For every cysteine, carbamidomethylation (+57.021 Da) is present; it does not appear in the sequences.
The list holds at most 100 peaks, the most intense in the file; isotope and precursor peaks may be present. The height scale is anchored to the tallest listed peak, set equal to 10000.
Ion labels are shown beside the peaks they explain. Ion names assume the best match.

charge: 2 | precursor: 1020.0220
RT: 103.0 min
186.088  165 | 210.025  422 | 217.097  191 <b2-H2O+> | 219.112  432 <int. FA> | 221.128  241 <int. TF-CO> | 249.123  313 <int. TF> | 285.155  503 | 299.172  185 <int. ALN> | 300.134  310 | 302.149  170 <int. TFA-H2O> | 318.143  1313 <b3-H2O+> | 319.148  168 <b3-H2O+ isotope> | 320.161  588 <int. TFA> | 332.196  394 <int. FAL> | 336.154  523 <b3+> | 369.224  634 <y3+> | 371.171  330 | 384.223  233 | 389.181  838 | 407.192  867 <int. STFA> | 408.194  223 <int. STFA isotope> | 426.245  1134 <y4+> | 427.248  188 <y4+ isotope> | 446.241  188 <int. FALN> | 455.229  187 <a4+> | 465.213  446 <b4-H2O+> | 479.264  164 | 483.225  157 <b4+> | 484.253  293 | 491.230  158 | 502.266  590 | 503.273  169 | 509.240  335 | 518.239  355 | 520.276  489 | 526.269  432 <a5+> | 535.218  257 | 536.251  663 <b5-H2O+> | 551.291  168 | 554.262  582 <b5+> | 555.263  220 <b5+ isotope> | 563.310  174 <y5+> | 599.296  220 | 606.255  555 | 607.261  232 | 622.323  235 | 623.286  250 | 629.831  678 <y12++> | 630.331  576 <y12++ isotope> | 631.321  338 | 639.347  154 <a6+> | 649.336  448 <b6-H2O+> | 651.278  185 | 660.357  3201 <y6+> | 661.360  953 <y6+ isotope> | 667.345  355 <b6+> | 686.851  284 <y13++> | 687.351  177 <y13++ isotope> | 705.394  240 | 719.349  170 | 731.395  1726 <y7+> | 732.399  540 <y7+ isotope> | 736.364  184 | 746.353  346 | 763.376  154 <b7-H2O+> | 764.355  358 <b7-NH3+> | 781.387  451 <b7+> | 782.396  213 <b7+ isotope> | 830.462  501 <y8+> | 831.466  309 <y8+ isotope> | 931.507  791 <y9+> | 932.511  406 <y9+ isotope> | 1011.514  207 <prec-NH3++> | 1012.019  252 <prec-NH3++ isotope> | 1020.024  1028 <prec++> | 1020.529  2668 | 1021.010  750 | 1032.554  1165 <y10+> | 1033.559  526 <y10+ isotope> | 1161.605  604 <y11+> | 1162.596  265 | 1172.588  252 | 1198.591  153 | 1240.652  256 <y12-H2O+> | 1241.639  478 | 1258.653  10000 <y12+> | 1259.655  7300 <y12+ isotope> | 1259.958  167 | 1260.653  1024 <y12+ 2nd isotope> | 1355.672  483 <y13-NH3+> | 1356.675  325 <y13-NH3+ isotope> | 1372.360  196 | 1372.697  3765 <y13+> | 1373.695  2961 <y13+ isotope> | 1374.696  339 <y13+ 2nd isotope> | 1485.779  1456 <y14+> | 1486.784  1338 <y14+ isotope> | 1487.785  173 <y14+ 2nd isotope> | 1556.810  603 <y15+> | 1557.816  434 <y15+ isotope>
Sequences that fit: {"FSTFALNPETTVAPHGPPR": "firm, 99%"}
Theoretical neutral mass: 2038.0272 Da
Intensity explained: 81%
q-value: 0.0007
Precursor neutral mass: 2038.029 Da
Specificity: one end was not made by the enzyme
Order not fixed by the main ion series: F1-T3, P17-R19

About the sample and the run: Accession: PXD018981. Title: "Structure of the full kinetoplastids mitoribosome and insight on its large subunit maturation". Organisms in this study: Leishmania tarentolae and Trypanosoma cruzi cruzi. Protease: trypsin. The peptides were measured on Q Exactive.